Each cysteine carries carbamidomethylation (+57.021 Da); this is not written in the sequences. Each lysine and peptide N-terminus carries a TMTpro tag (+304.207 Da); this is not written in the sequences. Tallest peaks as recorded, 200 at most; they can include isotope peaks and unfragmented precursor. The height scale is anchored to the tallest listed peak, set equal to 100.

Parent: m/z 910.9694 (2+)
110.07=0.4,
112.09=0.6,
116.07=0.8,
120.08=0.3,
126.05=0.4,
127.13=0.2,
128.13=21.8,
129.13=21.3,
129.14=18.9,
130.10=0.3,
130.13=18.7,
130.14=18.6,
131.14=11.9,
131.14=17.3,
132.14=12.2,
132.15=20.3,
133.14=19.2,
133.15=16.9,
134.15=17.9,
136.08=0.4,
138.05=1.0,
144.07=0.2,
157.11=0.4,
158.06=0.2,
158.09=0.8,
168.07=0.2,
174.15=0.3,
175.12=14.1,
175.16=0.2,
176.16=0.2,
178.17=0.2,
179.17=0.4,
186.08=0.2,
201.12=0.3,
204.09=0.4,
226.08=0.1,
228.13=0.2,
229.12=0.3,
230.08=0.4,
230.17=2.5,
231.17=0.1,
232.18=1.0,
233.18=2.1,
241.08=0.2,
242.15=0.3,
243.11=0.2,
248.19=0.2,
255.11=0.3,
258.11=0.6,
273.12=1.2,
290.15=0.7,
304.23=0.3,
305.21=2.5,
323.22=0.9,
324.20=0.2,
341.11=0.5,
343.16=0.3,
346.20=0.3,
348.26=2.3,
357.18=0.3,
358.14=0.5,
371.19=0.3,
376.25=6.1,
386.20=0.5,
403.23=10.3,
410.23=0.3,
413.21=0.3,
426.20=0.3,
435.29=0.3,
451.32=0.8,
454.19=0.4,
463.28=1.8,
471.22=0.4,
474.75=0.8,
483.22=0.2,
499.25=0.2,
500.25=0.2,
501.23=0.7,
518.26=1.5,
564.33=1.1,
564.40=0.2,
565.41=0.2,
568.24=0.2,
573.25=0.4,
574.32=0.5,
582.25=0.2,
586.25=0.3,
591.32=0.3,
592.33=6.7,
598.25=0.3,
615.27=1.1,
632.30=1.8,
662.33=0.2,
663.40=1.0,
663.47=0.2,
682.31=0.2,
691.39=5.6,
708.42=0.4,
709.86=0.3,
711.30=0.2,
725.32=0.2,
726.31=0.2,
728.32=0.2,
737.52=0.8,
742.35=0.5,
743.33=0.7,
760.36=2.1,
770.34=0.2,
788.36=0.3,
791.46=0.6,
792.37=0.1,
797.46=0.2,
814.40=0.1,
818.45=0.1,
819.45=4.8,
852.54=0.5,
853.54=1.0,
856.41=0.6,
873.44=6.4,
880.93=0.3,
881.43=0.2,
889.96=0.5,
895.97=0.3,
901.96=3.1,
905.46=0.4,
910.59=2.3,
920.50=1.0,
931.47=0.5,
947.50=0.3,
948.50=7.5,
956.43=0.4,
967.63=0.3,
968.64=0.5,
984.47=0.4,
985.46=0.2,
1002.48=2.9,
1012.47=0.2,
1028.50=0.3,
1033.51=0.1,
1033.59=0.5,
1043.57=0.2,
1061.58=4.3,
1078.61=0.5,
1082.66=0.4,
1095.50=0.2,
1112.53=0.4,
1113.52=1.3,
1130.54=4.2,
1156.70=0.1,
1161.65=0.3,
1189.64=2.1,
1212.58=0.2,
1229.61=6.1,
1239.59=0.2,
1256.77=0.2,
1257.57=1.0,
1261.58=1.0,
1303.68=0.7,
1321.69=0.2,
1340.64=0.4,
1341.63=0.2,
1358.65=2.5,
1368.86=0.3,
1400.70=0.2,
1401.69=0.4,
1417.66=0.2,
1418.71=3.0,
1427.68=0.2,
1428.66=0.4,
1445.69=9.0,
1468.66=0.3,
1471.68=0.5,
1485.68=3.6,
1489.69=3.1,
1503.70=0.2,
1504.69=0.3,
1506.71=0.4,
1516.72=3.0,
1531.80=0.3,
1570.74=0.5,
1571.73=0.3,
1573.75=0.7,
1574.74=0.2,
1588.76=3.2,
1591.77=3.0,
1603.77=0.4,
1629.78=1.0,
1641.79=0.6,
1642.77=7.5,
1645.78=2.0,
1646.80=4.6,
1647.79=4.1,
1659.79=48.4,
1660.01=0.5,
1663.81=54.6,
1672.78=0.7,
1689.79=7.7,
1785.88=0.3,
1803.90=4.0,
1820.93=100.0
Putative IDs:
#1 ASEVQELQNDLDR: 0.99
Formula: C69[13C]7H126N20[15N]2O29 | Source protein: Epidermal growth factor receptor substrate 15-like 1 (Eps15l1, A0A8I6A726) | Protein positions: 418-430 | Species: Rattus norvegicus
Fragment matches:
112.09,Imm-R-17
127.13,tag reporter
128.13,tag reporter
129.13,tag reporter
129.14,tag reporter
130.13,tag reporter
130.14,tag reporter
131.14,tag reporter
131.14,tag reporter
132.14,tag reporter
132.15,tag reporter
133.14,tag reporter
133.15,tag reporter
134.15,tag reporter
157.11,y1-18
158.09,y1-17
175.12,y1
273.12,y2-17
290.15,y2
305.21,whole tag
343.16,internal NDL
348.26,a1
357.18,internal EVQ
358.14,internal QND
371.19,internal QEL
376.25,b1
386.20,y3-17
403.23,y3
435.29,a2
463.28,b2
471.22,internal LQND
499.25,internal QELQ
500.25,y4-18
501.23,y4-17
518.26,y4
564.33,a3
574.32,b3-18
592.33,b3
615.27,y5-17
632.30,y5
663.40,a4
691.39,b4
742.35,y6-18
743.33,y6-17
760.36,y6
791.46,a5
819.45,b5
856.41,y7-17
873.44,y7
901.96,p-18^2
920.50,a6
931.47,b6-17
948.50,b6
984.47,y8-18
985.46,y8-17
1002.48,y8
1033.59,a7
1043.57,b7-18
1061.58,b7
1112.53,y9-18
1113.52,y9-17
1130.54,y9
1161.65,a8
1189.64,b8
1212.58,y10-17
1229.61,y10
1303.68,b9
1340.64,y11-18
1358.65,y11
1400.70,b10-18
1401.69,b10-17
1418.71,b10
1427.68,y12-18
1428.66,y12-17
1445.69,y12
1531.80,b11
1629.78,b12-17
1820.93,p

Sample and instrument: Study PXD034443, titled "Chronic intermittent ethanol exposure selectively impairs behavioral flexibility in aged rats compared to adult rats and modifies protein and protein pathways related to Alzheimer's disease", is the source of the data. Source species: Rattus norvegicus. Sample conditions: material: hippocampus; time: aged (70 weeks old at start); tmt mix: ethanol gavage and water gavage rats; fraction: 5. The protease used was trypsin. Tandem mass spectra were obtained on Q Exactive HF.